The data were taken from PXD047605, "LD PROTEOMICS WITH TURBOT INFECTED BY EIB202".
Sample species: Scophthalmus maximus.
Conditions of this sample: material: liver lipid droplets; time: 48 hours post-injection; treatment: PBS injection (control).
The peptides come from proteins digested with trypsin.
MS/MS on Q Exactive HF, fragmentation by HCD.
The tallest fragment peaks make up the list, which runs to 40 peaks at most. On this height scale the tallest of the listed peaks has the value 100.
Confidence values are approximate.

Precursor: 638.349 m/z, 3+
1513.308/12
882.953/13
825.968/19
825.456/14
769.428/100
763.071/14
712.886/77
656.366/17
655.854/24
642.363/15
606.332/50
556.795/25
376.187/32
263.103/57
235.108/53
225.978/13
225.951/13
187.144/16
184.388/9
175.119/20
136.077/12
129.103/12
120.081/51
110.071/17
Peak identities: [(175.12, "y(1) +R"), (642.36, "y(5)"), (556.80, "y(9)^2+"), (606.33, "y(10)^2+ +V"), (712.89, "y(12)^2+ +NV"), (769.43, "y(13)^2+ +I"), (825.97, "y(14)^2+ +I"), (263.10, "b(2) +DF"), (376.19, "b(3) +I"), (235.11, "a(2)"), (120.08, "imm F")]
Rank 1: DFIINVVNQLDVRPDR
Reliability: 99%
Mods: none
Calculated mass: 1912.0167 Da
Explained intensity: 73%
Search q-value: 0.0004
Observed mass: 1912.025 Da
Residues whose order the peaks leave open: D1-F2, N5-V6, N8-D11, V12-D15